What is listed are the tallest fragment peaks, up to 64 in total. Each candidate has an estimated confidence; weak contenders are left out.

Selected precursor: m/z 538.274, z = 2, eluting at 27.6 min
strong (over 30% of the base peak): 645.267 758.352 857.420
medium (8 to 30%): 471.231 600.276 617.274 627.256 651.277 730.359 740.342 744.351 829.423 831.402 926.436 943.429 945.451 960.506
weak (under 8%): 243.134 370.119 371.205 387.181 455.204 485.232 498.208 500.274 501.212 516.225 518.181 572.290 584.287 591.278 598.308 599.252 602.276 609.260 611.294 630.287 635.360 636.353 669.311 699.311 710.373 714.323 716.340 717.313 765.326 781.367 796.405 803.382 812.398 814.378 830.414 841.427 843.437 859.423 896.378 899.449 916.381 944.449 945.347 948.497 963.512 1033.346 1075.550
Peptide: KEEEELVSL
ID confidence: high, 99%
Calculated monoisotopic mass: 1074.5445 Da
Protein's organism: Homo sapiens
Assigned peaks:
* 243.134 = internal-EL
* 387.181 = b3
* 501.212 = internal-EEEL
* 516.225 = b4
* 617.274 = a5
* 627.256 = b5-H2O
* 645.267 = b5
* 730.359 = a6
* 740.342 = b6-H2O
* 758.352 = b6
* 829.423 = a7
* 830.414 = a7 iso1
* 857.420 = b7
* 926.436 = b8-H2O
* 944.449 = b8
* 1075.550 = parent

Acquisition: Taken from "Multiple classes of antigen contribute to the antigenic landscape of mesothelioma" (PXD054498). The sample comes from Homo sapiens. Experimental condition: material: pleural effusion cells; clinical group: epithelioid malignant pleural mesothelioma; extract: HLA class I peptides (W6/32 immunoprecipitation). Keep in mind that nobody digested this sample with a protease before measuring it. Data acquired on Bruker Daltonics timsTOF series.